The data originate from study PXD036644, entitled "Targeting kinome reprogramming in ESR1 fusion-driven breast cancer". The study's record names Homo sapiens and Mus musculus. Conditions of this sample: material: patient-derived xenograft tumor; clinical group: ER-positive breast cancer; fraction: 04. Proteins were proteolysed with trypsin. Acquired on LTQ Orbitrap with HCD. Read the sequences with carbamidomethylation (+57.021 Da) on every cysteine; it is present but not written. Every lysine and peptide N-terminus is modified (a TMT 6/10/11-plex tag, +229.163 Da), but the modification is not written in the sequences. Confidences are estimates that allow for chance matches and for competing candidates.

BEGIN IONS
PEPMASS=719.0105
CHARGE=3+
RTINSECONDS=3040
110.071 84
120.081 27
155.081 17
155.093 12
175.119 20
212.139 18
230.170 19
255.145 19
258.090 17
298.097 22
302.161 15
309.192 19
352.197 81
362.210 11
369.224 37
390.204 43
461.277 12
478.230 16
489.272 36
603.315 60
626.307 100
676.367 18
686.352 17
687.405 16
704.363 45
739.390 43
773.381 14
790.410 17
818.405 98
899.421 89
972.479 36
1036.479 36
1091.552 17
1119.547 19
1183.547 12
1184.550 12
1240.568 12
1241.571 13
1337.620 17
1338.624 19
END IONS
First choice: CVNTNPGFHCLPCPPR (0.99)
Elemental formula: C89[13C]4H144N27[15N]O25S3 | Monoisotopic mass: 2154.0124 Da | Precursor mass error: -1.3 ppm | Species: Mus musculus | Order taken from the database: P12-C13
Interpreted peaks: 110.071 (imm H); 120.081 (imm F); 155.081 (internal PG); 175.119 (y1); 230.170 (cleaved tag); 255.145 (y2-NH3); 258.090 (internal PC); 298.097 (internal HC); 352.197 (y3-NH3); 362.210 (a1); 369.224 (y3); 390.204 (b1); 461.277 (a2); 489.272 (b2); 603.315 (b3); 626.307 (y5); 676.367 (a4); 686.352 (b4-H2O); 704.363 (b4); 739.390 (y6); 790.410 (a5); 818.405 (b5); 899.421 (y7); 972.479 (b7); 1036.479 (y8); 1091.552 (a8); 1119.547 (b8); 1183.547 (y9); 1184.550 (y9 M+1); 1240.568 (y10); 1241.571 (y10 M+1); 1337.620 (y11); 1338.624 (y11 M+1)